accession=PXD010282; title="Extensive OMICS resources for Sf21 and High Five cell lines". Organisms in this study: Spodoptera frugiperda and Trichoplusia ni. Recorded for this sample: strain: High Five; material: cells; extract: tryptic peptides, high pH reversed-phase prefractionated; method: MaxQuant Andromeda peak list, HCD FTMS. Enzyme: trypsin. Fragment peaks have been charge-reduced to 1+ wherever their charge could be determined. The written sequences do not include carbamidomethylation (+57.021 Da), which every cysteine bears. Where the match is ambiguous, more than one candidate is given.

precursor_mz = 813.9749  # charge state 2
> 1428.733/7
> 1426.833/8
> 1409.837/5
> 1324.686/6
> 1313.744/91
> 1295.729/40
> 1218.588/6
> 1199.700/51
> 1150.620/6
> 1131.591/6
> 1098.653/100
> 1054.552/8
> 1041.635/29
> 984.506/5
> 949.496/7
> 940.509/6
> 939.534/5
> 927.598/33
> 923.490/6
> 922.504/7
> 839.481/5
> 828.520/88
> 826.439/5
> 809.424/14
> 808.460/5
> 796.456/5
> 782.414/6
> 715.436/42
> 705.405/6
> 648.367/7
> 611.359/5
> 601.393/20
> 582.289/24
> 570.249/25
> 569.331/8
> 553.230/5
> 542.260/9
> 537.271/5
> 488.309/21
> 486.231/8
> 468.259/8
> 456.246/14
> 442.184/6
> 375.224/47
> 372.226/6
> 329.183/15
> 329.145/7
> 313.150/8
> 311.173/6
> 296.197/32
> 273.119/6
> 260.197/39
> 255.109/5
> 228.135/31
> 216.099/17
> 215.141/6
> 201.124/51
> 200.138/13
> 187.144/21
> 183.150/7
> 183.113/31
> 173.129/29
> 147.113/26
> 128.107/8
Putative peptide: VTINTGNVLNLIDIK
Certainty: almost certain
Chemical formula: C72H127N19O23
Calculated monoisotopic mass: 1625.9352 Da
Precursor error: +0.0 ppm
Precursor neutral mass: 1625.935 Da
Assigned peaks:
ion	m/z
y1	147.11
y2	260.20
y3	375.22
y4	488.31
y5	601.39
y6	715.44
y7	828.52
y8	927.60
y9	1041.64
y10	1098.65
y11	1199.70
y12	1313.74
y13	1426.83
b2	201.12
y12-H2O	1295.73
y12-H2O^2	648.37
y13-NH3^2	705.41
b2-H2O	183.11
b3-H2O	296.20
a2	173.13
internal TI-CO	187.14
internal IN-CO	200.14
internal TI	215.14
internal NT	216.10
internal IN	228.14
internal NTG-H2O	255.11
internal NTG	273.12
internal TIN-H2O	311.17
internal TIN	329.18
internal NLID	456.25